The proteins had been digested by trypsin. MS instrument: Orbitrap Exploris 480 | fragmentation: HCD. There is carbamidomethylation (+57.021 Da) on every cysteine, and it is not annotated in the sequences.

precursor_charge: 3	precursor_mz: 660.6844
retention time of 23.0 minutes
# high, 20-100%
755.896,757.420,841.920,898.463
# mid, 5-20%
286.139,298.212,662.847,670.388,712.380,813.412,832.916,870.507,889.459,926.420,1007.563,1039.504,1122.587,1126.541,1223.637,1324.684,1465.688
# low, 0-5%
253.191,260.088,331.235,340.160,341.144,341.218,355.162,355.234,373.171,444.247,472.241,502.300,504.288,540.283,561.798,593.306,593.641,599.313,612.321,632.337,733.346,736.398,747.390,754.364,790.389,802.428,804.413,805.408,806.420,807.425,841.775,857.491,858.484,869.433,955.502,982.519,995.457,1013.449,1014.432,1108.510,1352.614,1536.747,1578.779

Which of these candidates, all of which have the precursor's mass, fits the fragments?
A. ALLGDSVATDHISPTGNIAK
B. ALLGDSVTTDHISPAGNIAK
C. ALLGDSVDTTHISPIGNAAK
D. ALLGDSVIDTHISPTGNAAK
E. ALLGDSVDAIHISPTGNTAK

B = ALLGDSVTTDHISPAGNIAK.

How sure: 0.99
Fragment matches: 260.09 int(GDS), 286.14 int(LGD), 298.21 b3, 331.24 y3, 340.16 int(PAGN), 355.23 b4, 373.17 int(LGDS), 502.30 y5, 504.29 y10^2, 561.80 y11^2, 599.31 y18^3, 612.32 b12^2, 662.85 y13^2, 670.39 y7, 712.38 y14^2, 747.39 y15-NH3^2, 755.90 y15^2, 813.41 y16^2, 832.92 y17-H2O^2, 841.92 y17^2, 870.51 y9, 889.46 y18-H2O^2, 898.46 y18^2, 1007.56 y10, 1122.59 y11, 1223.64 b12, 1324.68 y13